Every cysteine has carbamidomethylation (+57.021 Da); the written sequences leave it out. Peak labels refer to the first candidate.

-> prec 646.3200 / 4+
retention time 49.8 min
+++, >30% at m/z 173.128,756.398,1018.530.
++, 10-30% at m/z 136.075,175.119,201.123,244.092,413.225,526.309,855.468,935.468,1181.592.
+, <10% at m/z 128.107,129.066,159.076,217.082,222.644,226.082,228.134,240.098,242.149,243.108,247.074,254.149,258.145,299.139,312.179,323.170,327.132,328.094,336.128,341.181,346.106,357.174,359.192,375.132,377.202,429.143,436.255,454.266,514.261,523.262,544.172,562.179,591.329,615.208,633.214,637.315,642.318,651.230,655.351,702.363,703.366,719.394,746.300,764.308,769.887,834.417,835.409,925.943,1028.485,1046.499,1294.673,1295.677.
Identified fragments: 136.08 (imm. Y) | 159.08 (internal GT) | 173.13 (a2) | 175.12 (y1) | 201.12 (b2) | 228.13 (internal IN) | 242.15 (internal QL) | 243.11 (internal NQ) | 244.09 (internal DQ) | 247.07 (internal MD) | 258.15 (b3) | 299.14 (internal YY-28) | 312.18 (y2) | 327.13 (internal YY) | 341.18 (b4-18) | 357.17 (internal DQL) | 359.19 (b4) | 375.13 (internal MDQ) | 413.23 (y3) | 454.27 (b5-18) | 526.31 (y4) | 655.35 (y5) | 756.40 (y6) | 855.47 (y7) | 925.94 (y15-17^2+) | 1018.53 (y8) | 1046.50 (y17-18^2+) | 1181.59 (y9) | 1294.67 (y10) | 1295.68 (y10 M+1)
Rank 1: SIGTINQQAMDQLYYVTELTHR as its M+1 isotope
Reliability: 35%
Competing matches: SIGTINQQAMDQ[Deamidated]LYYVTELTHR (prob. 35%); SIGTIN[Deamidated]QQAMDQLYYVTELTHR (prob. 5%); SIGTINQQ[Deamidated]AMDQLYYVTELTHR (prob. 5%)

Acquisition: Species: Homo sapiens. Ion dissociation was performed by HCD.